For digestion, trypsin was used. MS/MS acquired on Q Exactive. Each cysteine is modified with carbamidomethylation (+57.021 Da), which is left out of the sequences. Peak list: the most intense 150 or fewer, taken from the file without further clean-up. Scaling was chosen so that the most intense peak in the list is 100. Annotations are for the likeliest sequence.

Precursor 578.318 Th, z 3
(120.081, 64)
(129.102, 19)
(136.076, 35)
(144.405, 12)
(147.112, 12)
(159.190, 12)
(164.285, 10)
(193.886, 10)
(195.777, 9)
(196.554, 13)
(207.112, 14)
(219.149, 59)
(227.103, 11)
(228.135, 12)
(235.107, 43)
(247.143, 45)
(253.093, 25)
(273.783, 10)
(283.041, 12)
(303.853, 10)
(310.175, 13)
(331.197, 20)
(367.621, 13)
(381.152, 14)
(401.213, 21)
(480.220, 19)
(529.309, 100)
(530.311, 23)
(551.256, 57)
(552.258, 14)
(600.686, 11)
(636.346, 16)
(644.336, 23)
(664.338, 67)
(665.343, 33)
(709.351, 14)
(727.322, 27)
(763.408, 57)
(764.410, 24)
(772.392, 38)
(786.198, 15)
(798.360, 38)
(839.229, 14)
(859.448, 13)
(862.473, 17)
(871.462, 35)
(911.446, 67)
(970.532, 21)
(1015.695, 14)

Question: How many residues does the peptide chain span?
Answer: 16 residues long.

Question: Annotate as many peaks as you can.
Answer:
ion	m/z
y1	147.112
y4	529.309
y5	644.336
y6	772.392
y7	871.462
y8	970.532
b2	253.093
b4	381.152
b5	480.220
b6	551.256
b7	664.338
b8	763.408
b9	862.473
y1-H2O	129.102
a7	636.346
internal PE	227.103
internal VQ	228.135
y4 M+1	530.311
b6 M+1	552.258
b7 M+1	665.343
b8 M+1	764.410

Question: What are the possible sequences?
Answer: DHGAVALVVVQDPERK
Assignment confidence: 0.99

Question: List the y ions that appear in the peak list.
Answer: y1, y4, y5, y6, y7 and y8.

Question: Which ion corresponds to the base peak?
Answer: For m/z 529.309, the assignment is y4: the last 4 residues (PERK), charge 1+.

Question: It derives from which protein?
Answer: 3-hydroxyanthranilate 3,4-dioxygenase (HAAO, A0A671V7P0), residues 270 to 285.